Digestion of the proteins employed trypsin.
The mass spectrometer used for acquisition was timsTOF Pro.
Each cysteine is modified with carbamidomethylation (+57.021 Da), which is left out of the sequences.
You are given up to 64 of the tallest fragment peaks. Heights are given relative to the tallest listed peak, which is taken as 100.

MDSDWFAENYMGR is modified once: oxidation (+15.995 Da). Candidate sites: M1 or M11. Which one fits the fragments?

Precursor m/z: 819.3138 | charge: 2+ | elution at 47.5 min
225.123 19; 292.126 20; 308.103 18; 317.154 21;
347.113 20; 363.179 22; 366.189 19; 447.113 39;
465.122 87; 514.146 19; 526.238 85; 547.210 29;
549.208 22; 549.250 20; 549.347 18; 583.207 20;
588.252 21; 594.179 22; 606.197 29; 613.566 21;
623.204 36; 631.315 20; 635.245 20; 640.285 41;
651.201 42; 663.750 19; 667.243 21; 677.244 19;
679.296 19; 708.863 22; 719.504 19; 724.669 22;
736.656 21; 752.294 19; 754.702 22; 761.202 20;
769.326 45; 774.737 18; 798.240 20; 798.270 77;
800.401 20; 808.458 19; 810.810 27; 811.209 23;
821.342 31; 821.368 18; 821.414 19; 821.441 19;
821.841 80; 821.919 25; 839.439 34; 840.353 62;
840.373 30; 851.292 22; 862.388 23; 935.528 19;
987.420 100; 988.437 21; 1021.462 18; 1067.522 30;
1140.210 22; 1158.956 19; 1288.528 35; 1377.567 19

Placement on M1 fits b(4) at 465.122, y(4) at 526.238 and y(8) at 987.420; placement on M11 does not. Result: site M1, M(ox)DSDWFAENYMGR.

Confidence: very high
Annotated peaks: y(8) at 987.420 | b(4) at 465.122 | y(4) at 526.238 | b(6) at 798.270 | y(6) at 769.326 | b(5) at 651.201 | y(5) at 640.285 | b(4)-H2O at 447.113 | a(5) at 623.204 | y(10) at 1288.528 | y(7) at 840.373 | p-NH3++ at 810.810 | y(3) at 363.179 | b(7)-H2O at 851.292 | y(11)-H2O++ at 679.296 | y(6)-NH3 at 752.294